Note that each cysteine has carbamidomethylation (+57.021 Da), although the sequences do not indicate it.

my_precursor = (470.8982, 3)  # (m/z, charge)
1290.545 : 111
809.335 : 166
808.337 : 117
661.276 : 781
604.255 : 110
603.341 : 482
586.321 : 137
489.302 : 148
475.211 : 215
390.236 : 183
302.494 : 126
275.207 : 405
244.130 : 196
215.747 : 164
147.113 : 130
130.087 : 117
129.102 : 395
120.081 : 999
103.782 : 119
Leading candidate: GRCTEGFNVDKK 99%
Mods: only the fixed ones; Monoisotopic mass: 1409.6721 Da; Mass error: +0.4 ppm; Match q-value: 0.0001; Neutral mass: 1409.673 Da; Residues whose order the peaks leave open: G1-T4
Peaks accounted for: F immonium (120.081), y1-H2O (129.102), y1-NH3 (130.087), y1 (147.113), internal-DK (244.130), y2 (275.207), y3 (390.236), b4 (475.211), y4 (489.302), y5-NH3 (586.321), y5 (603.341), b5 (604.255), b6 (661.276), b7 (808.337)

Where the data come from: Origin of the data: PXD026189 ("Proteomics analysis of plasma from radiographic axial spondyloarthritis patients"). Source species: Homo sapiens. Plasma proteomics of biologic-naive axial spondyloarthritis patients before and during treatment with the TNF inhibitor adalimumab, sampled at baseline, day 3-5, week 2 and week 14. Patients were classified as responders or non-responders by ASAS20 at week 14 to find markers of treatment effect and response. Experimental condition: material: depleted plasma; treatment: adalimumab; clinical group: axial spondyloarthritis, non-responder. Peptides were generated by digestion with trypsin. Tandem mass spectra were obtained on Q Exactive HF.